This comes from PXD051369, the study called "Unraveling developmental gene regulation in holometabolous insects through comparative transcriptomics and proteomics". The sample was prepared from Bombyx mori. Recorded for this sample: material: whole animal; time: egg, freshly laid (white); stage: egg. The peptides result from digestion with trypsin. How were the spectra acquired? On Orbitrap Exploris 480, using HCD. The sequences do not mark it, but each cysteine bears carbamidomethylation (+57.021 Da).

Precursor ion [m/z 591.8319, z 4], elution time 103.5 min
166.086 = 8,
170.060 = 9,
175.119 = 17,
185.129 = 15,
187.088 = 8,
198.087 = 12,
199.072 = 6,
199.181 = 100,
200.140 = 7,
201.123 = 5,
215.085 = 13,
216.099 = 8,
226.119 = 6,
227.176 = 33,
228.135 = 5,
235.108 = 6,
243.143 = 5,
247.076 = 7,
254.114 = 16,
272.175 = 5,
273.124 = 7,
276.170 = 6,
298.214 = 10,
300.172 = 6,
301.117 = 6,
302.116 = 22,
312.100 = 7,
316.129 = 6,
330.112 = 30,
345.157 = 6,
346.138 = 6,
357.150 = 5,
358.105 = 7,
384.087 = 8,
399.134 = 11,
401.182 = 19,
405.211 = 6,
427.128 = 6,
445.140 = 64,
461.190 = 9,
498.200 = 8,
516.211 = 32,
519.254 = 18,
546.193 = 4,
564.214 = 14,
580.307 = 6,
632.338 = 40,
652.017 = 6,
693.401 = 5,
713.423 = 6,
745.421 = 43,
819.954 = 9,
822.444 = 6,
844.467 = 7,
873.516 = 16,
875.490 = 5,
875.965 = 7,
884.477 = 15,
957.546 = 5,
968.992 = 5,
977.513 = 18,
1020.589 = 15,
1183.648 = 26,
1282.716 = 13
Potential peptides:
  LIALWENNKVYFKILNTER | 99%
Mods: none | Theoretical neutral mass: 2363.3002 Da | Bond coverage: 14 of 18 | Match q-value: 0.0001 | Neutral mass: 2363.298 Da | Stretches of unproven order: N7-K9, T17-E18
Interpreted peaks: 175.119 y1 | 185.129 IA internal | 198.087 NT-H2O internal | 199.181 a2 | 200.140 LN-CO internal | 216.099 NT internal | 227.176 b2 | 228.135 LN internal | 272.175 LW-CO internal | 276.170 FK internal | 298.214 b3 | 300.172 LW internal | 316.129 WE internal | 405.211 y3 | 519.254 y4 | 632.338 y5 | 652.017 y15+++ | 745.421 y6 | 819.954 y13++ | 873.516 y7 | 875.965 y14-NH3++ | 884.477 y14++ | 977.513 y15++ | 1020.589 y8 | 1183.648 y9 | 1282.716 y10